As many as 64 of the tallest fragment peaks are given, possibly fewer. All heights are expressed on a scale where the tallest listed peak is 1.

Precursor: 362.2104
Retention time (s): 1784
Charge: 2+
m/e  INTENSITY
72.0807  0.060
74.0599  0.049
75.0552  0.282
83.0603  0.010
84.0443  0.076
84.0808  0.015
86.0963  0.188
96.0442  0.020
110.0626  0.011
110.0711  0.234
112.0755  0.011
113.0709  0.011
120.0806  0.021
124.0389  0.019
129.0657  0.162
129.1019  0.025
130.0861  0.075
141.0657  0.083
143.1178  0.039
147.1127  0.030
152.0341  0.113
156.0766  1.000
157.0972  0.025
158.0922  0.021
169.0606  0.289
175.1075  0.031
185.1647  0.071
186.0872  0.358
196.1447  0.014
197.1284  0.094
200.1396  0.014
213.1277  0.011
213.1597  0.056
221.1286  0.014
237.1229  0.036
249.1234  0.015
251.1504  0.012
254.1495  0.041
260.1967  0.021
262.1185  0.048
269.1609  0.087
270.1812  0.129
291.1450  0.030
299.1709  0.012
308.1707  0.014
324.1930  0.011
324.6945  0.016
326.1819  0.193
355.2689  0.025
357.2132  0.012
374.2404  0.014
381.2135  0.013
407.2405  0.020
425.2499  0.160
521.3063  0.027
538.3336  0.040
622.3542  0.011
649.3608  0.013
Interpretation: GQIVGIH, probability 98%
Chemical formula: C32H54N10O9 | Monoisotopic mass: 722.4075 Da | Precursor error: -1.8 ppm | Bond coverage: 5 of 6 | Termini: one end was not made by the enzyme
Interpreted peaks: 72.0807: Imm-V, 84.0443: Imm-Q-NH3, 86.0963: Imm-L/I, 110.0711: Imm-H, 129.1019: VG-CO internal, 156.0766: y1, 157.0972: VG internal, 158.0922: a2, 169.0606: b2-NH3, 185.1647: IV-CO internal, 186.0872: b2, 213.1277: y4++, 213.1597: IV internal, 251.1504: y2-H2O, 269.1609: y2, 270.1812: IVG internal, 299.1709: b3, 308.1707: y3-H2O, 326.1819: y3, 381.2135: b4-NH3, 407.2405: y4-H2O, 425.2499: y4, 538.3336: y5, 649.3608: y6-NH3

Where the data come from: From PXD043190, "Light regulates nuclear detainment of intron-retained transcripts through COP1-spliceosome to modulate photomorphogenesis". The sample comes from Arabidopsis thaliana. Sample details: genotype: DCS2 overexpression (YFP tag); treatment: immunoprecipitation bait DCS2 (YFP tag). The sample was digested using trypsin. MS instrument: Orbitrap Fusion | fragmentation: HCD.